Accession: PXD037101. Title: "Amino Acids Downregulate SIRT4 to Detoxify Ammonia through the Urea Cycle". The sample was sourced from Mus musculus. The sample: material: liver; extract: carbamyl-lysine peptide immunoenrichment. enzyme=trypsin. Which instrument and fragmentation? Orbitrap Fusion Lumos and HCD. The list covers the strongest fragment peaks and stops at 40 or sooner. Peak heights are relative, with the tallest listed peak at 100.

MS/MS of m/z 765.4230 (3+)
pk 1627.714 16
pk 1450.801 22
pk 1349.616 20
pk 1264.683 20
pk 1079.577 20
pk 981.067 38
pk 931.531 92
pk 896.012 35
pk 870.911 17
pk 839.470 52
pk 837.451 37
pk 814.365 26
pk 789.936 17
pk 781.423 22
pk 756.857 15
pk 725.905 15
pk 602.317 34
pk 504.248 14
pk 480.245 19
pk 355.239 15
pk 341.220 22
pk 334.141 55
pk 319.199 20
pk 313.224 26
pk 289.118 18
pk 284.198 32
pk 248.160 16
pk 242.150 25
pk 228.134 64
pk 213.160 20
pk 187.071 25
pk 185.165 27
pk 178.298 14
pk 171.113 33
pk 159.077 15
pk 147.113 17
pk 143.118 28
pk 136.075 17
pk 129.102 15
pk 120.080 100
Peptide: DAFVAIVQSVK[+57.0215]NKPLFFADK (medium) / DAFVAIVQSVKNK[+57.0215]PLFFADK (very low)
Positional isomers that this scan does not fully resolve.
What each peak is for the leading candidate:
pk 1627.714 16 "?"
pk 1450.801 22 "y12"
pk 1349.616 20 "?"
pk 1264.683 20 "?"
pk 1079.577 20 "?"
pk 981.067 38 "y17(2+)"
pk 931.531 92 "y16(2+)"
pk 896.012 35 "y15(2+)"
pk 870.911 17 "?"
pk 839.470 52 "y14(2+)"
pk 837.451 37 "y7"
pk 814.365 26 "?"
pk 789.936 17 "y13(2+)"
pk 781.423 22 "y13-NH3(2+)"
pk 756.857 15 "?"
pk 725.905 15 "y12(2+)"
pk 602.317 34 "?"
pk 504.248 14 "b5"
pk 480.245 19 "y4"
pk 355.239 15 "?"
pk 341.220 22 "int IVQ"
pk 334.141 55 "b3"
pk 319.199 20 "?"
pk 313.224 26 "?"
pk 289.118 18 "?"
pk 284.198 32 "int VAI"
pk 248.160 16 "?"
pk 242.150 25 "?"
pk 228.134 64 "int VQ"
pk 213.160 20 "int IV"
pk 187.071 25 "b2"
pk 185.165 27 "int IV-CO"
pk 178.298 14 "?"
pk 171.113 33 "int VA"
pk 159.077 15 "a2"
pk 147.113 17 "y1"
pk 143.118 28 "int VA-CO"
pk 136.075 17 "?"
pk 129.102 15 "y1-H2O"
pk 120.080 100 "immonium F"